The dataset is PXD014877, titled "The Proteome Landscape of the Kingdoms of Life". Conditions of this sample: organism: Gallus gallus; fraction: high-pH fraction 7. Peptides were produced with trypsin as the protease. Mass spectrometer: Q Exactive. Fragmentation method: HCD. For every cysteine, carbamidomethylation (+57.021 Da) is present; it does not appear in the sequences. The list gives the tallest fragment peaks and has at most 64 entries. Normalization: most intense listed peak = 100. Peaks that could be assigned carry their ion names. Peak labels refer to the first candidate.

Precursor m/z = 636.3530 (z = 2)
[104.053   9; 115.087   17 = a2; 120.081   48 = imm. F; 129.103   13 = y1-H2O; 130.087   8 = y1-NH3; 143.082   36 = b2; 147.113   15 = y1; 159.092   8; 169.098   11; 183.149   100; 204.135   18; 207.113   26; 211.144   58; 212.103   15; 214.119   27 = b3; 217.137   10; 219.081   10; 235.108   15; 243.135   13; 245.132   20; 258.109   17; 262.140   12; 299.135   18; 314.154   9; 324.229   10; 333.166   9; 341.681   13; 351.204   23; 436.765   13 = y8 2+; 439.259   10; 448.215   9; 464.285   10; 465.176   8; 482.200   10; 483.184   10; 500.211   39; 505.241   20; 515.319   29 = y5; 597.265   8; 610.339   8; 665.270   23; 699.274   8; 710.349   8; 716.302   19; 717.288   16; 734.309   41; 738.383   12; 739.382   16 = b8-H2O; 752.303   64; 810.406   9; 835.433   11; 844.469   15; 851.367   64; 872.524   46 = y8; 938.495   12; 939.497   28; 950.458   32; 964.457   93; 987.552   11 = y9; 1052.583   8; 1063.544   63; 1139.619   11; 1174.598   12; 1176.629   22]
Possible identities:
1. AAAADPFLPLSAK	0.99
Modifications: none | Formula: C59H94N14O17 | Explained intensity: 20% | Backbone bonds with an ion: 6 of 12 | Source protein: Exocyst complex component 8 (EXOC8, Q5ZJ43) | Location: 122-134 | Organism: Gallus gallus | Neutral mass: 1270.691 Da
Likely co-fragmented peptide: FSPNSSNPIIVSCGWDK (3+, m/z 636.64): b2 235.108, y2 262.140, y4 505.241, y5 665.270, b7 734.309, y6 752.303, y7 851.367, y8 964.457, y10 1174.598